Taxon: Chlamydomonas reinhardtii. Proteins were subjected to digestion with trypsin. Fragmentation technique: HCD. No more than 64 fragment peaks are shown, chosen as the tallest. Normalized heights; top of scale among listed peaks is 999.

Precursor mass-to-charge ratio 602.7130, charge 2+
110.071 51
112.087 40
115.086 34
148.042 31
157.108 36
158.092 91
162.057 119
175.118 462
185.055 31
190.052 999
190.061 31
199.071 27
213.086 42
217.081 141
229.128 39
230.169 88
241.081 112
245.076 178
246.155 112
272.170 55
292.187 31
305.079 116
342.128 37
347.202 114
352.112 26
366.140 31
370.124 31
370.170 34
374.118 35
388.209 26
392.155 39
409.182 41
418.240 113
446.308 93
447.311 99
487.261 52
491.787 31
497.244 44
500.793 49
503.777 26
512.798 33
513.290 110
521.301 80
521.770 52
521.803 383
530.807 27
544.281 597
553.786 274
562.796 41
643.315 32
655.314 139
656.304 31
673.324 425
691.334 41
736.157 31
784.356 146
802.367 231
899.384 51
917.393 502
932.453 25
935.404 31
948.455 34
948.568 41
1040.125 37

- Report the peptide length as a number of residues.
  Number of residues: 10.

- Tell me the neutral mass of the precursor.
  1203.411 Da, i.e. (m/z − 1.00728) × 2.

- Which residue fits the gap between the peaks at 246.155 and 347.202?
  Peak-to-peak difference 101.047; matches threonine (T), residue mass 101.048.

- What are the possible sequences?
    [Acetyl]-M[Oxidation]DEEGS[Phospho]ATAR (prob. 99%)

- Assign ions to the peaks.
  y1 (175.118); y2 (246.155); y3 (347.202); y4 (418.240); b1 (190.052); b2 (305.079); y1-H2O (157.108); y1-NH3 (158.092); y2-NH3 (229.128); y5-H3PO4 (487.261); y6-H3PO4 (544.281); y7-H3PO4 (673.324); y8-H3PO4 (802.367); y9-H3PO4 (917.393); b2-CH4SO (241.081); b3-CH4SO (370.124); a1 (162.057); DE-CO internal (217.081); DE internal (245.076); DEE internal (374.118); imm R-NH3 (112.087)

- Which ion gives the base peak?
  The signal at m/z 190.052 is annotated b1: the first residue (M), charge 1+.

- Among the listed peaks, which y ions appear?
  y1, y2, y3 and y4.

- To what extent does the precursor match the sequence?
  We calculate m/z 602.7130, so the error is 0.0 ppm.

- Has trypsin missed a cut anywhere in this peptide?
  No missed cleavages.